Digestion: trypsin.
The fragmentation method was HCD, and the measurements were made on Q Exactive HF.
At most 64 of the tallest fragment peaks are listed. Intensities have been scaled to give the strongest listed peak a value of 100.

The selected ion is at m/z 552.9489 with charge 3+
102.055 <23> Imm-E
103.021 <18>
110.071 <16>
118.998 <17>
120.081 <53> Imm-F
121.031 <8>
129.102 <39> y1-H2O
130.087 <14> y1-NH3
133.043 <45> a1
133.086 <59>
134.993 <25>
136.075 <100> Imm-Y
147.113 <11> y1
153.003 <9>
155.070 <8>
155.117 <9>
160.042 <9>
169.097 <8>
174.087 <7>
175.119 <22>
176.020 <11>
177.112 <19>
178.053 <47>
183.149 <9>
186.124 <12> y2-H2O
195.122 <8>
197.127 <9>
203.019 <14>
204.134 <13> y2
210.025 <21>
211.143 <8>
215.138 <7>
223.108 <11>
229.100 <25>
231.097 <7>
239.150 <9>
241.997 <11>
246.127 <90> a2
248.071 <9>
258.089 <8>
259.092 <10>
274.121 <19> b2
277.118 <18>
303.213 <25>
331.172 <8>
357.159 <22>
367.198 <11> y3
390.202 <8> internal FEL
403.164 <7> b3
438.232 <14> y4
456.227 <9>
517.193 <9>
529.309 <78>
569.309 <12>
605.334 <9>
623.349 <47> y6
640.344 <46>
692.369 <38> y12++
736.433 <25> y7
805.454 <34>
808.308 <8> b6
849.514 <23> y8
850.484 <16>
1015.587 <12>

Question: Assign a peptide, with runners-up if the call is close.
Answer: C[Carbamidomethyl]LEEFELLGKAYGK (firm, 99%)

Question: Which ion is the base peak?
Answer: m/z 136.075: Imm-Y, the immonium ion of tyrosine.

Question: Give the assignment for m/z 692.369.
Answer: m/z 692.369: y12++, the last 12 residues (EEFELLGKAYGK), charge 2+.

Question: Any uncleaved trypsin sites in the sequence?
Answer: missed=1; after K10.